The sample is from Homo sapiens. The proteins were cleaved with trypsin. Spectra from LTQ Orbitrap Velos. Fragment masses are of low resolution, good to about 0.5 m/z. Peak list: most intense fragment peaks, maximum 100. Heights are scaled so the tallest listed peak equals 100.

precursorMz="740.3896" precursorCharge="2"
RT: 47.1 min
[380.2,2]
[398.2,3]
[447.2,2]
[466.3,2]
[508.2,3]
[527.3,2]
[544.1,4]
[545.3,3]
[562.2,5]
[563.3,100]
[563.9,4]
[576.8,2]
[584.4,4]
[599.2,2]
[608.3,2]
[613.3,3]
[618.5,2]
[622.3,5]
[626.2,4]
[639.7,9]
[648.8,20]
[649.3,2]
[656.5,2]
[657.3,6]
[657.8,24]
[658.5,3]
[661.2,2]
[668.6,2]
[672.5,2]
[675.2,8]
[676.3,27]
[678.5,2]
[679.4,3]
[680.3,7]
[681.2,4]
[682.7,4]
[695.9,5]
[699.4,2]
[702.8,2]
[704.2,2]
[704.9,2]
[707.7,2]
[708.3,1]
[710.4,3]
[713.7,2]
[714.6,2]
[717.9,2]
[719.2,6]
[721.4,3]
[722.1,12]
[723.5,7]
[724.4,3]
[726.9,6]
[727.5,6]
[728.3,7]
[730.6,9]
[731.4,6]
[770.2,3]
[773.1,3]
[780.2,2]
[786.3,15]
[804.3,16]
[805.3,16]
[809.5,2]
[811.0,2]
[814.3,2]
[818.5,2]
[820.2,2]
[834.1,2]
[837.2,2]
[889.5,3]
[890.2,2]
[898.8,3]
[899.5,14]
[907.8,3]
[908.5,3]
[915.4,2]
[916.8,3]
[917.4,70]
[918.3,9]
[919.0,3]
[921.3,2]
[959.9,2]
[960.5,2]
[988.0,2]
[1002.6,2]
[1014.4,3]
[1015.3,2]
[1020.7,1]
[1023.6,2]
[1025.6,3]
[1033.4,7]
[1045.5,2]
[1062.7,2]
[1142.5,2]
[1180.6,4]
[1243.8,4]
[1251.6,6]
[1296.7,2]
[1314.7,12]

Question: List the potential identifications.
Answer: EVAFDLEIPKTAF
Conf.: 99%

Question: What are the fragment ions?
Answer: {"y4": 466.3, "b5-18": 544.1, "b5": 562.2, "y5": 563.3, "b12-18^2": 648.8, "b6-18": 657.3, "b12^2": 657.8, "b6": 675.2, "y6": 676.3, "b7-18": 786.3, "b7": 804.3, "y7": 805.3, "b8-18": 899.5, "b8": 917.4, "b8+i": 918.3, "b9": 1014.4, "b9+i": 1015.3, "y9": 1033.4, "b10": 1142.5, "y10": 1180.6, "y11": 1251.6, "b12": 1314.7}

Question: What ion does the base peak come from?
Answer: m/z 563.3, ion y5, the last 5 residues (PKTAF), charge 1+.

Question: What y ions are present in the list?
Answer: y4, y5, y6, y7, y9, y10 and y11.

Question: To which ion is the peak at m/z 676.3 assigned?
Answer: Peak m/z 676.3 -> y6: the last 6 residues (IPKTAF), charge 1+.

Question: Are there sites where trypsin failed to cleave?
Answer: After K10; 1 in total.